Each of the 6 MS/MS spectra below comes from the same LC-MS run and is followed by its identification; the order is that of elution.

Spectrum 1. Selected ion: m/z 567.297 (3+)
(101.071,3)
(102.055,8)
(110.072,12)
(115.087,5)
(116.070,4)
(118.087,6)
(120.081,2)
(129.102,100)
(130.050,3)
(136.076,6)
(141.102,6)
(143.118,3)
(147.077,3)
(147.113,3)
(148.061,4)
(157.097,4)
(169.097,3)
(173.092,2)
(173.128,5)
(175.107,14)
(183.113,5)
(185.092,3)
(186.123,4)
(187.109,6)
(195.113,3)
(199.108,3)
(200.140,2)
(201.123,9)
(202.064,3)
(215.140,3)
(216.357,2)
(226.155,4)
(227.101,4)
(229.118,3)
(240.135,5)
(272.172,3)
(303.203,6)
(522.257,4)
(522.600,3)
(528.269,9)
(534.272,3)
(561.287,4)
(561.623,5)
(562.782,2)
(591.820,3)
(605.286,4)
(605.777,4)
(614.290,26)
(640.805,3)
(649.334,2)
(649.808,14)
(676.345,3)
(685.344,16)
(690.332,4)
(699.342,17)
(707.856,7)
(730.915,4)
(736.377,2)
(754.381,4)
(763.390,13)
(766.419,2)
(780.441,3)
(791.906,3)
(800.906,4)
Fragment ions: 118.087: y1 +V, 175.107: y2 +G, 303.203: y3 +K, 736.377: y14 2+, 229.118: b2 +EV, 614.290: b11 2+, 649.808: b12 2+ +A, 699.342: b13 2+ +V, 763.390: b14 2+ +K, 791.906: b15 2+ +G, 157.097: y2-H2O, 605.286: b11-H2O 2+, 605.777: b11-NH3 2+, 640.805: b12-H2O 2+, 690.332: b13-H2O 2+, 754.381: b14-H2O 2+, 102.055: a1, 201.123: a2, 561.287: parent-H2O 3+, 561.623: parent-NH3 3+, 101.071: imm. Q
Potential peptides:
#1 EVDAEQRRGADAVKGV | 0.90
Chemical formula: C69H118N24O26
Bonds covered: 6 of 15

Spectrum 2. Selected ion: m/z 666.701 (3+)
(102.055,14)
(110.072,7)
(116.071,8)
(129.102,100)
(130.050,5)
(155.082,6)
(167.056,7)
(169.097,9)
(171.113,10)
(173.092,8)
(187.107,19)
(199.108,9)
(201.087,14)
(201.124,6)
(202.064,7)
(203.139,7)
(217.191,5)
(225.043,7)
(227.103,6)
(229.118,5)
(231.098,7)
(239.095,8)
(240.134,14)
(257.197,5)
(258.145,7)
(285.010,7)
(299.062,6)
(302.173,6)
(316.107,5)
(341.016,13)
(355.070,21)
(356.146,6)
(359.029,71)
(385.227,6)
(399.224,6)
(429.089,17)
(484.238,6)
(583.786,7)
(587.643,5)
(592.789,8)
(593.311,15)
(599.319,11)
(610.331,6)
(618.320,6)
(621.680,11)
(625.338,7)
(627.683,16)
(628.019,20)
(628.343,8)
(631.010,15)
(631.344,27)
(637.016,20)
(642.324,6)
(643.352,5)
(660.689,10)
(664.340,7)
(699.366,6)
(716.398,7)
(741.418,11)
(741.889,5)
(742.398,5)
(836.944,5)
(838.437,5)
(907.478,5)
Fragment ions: 203.139: y2 +LA, 399.224: b6 2+, 592.789: b9 2+ +EEE, 642.324: b10 2+ +V, 741.889: b12 2+ +KA, 583.786: b9-H2O 2+, 102.055: a1, 660.689: parent-H2O 3+, 110.072: imm. H
Potential peptides:
#1 EFKRHVEEEVKAKNALA | 0.90
Chemical formula: C88H144N26O27
Bonds covered: 5 of 16

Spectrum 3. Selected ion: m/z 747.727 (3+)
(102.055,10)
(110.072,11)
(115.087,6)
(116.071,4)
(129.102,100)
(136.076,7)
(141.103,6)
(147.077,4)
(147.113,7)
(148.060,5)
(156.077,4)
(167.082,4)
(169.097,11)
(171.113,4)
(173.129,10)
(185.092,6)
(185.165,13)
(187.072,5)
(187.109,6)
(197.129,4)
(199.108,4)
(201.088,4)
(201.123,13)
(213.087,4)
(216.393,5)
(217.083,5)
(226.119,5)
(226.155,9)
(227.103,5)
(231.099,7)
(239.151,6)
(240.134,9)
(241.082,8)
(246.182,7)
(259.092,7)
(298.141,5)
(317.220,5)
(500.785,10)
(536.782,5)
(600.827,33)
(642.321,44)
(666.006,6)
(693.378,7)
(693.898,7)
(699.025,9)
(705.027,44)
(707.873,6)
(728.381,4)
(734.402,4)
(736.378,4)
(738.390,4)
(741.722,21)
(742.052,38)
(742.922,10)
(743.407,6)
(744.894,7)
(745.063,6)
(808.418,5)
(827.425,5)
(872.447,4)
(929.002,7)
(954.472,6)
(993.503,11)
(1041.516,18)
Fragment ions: 147.113: y1 +K, 246.182: y2 +V, 317.220: y3 +A, 500.785: y9 2+, 600.827: y11 2+ +AE, 707.873: y13 2+ +VD, 872.447: y16 2+ +EAE, 993.503: y18 2+ +EL, 827.425: b7, 1041.516: b9 +VD, 129.102: y1-H2O, 239.151: b2-NH3, 954.472: b17-NH3 2+, 741.722: parent-H2O 3+, 742.052: parent-NH3 3+, 102.055: imm. E
Potential peptides:
#1 VRELEAEVDAEQRRGADAVK | 0.90
Chemical formula: C92H157N31O34
Bonds covered: 8 of 19

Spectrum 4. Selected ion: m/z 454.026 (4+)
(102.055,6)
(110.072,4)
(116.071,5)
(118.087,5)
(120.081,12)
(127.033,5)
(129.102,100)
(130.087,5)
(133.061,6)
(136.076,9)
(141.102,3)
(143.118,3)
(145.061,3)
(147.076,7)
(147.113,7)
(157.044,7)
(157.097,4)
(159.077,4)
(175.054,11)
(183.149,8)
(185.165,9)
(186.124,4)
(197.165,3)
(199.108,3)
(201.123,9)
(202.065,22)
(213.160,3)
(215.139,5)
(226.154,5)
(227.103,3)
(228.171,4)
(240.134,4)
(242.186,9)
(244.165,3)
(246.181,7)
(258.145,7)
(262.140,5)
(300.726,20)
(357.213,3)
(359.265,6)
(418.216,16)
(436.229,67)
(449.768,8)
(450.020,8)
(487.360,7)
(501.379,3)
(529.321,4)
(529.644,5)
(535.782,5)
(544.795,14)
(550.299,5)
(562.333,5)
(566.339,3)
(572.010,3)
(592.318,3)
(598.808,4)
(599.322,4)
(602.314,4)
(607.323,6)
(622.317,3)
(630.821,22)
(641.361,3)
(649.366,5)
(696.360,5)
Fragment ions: 118.087: y1 +V, 246.181: y2 +K, 359.265: y3 +I, 487.360: y4 +K, 300.726: y5 2+ +L, 562.333: y15 3+, 228.171: b2 +KV, 607.323: b11 2+, 598.808: b11-NH3 2+, 449.768: parent-NH3 4+, 102.055: imm. E, 450.020: parent-NH3 4+ M+1
Potential peptides:
#1 KVGKADKEIEDLKIKV | 0.90
Chemical formula: C81H145N21O25
Bonds covered: 7 of 15

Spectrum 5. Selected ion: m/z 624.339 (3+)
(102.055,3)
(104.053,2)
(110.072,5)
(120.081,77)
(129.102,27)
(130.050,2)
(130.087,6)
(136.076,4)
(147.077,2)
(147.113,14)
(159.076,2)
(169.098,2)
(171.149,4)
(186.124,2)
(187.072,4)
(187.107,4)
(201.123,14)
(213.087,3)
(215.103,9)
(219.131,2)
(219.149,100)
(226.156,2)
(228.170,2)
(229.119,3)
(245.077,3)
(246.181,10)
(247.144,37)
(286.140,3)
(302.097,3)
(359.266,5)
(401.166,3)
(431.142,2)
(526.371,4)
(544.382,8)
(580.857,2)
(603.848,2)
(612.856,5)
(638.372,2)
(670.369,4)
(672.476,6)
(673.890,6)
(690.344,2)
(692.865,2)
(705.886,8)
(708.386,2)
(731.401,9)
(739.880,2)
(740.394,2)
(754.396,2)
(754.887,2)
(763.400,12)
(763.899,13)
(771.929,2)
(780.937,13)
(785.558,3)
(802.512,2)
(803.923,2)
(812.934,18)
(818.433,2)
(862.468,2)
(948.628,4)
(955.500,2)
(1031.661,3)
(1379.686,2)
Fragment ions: 147.113: y1 +K, 246.181: y2 +V, 359.266: y3 +L, 544.382: y5 +GK, 672.476: y6 +K, 785.558: y7 +L, 948.628: y8 +Y, 612.856: y10 2+ +EM(ox), 670.369: y11 2+ +D, 705.886: y12 2+ +A, 763.400: y13 2+ +D, 812.934: y14 2+ +V, 862.468: y15 2+ +V, 247.144: b2 +FV, 129.102: y1-H2O, 130.087: y1-NH3, 228.170: y2-H2O, 1031.661: y9-CH4SO, 580.857: y10-CH4SO 2+, 603.848: y10-H2O 2+, 638.372: y11-CH4SO 2+, 673.890: y12-CH4SO 2+, 731.401: y13-CH4SO 2+, 754.396: y13-H2O 2+, 754.887: y13-NH3 2+, 780.937: y14-CH4SO 2+, 803.923: y14-H2O 2+, 219.149: a2, 159.076: internal DA-CO, 186.124: internal KG, 187.072: internal DA, 187.107: internal VD-CO, 215.103: internal VD, 245.077: internal DE, 286.140: internal VDA, 302.097: internal DAD, 401.166: internal VDAD, 431.142: internal DADE, 102.055: imm. E, 104.053: imm. M, 120.081: imm. F, 136.076: imm. Y, 763.899: y13 2+ M+1
Potential peptides:
#1 FVVDADEM(ox)YLKGKLVK | 0.99
Chemical formula: C86H139N19O25S
Bonds covered: 13 of 15

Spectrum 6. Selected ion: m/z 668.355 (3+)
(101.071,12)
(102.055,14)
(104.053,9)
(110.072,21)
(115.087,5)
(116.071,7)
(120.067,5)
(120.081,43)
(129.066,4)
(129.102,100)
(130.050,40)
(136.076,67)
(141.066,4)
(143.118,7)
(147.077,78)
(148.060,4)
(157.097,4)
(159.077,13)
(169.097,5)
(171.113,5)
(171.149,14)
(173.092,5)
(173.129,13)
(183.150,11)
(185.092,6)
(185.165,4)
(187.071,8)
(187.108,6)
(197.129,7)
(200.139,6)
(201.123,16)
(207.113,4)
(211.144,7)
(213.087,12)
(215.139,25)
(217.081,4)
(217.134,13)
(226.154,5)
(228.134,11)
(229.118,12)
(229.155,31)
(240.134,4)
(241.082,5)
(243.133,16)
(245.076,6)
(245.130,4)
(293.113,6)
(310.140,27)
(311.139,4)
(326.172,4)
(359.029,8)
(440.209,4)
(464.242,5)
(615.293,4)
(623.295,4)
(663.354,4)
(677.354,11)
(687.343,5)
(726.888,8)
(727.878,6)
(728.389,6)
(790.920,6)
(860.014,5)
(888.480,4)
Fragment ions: 147.077: y1 +Q, 310.140: y2 +Y, 243.133: b2 +LE, 728.389: b6, 677.354: b12 2+, 726.888: b13 2+ +V, 790.920: b14 2+ +Q, 129.066: y1-H2O, 130.050: y1-NH3, 293.113: y2-NH3, 215.139: a2, 326.172: internal DPL, 101.071: imm. Q, 102.055: imm. E, 136.076: imm. Y
Potential peptides:
#1 LEKNKDPLNDSVVQLYQ | 0.90
Chemical formula: C88H143N23O30
Bonds covered: 7 of 16

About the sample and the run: Origin (species): Siniperca chuatsi. Sample details: material: fermented fish (Chouguiyu); treatment: spontaneous fermentation; time: 8 days fermentation; extract: peptide extract (0.01 M HCl, ethanol deproteinised). Peptides analyzed as is, no protease digest. The instrument in this experiment was Q Exactive HF; ions were fragmented by HCD.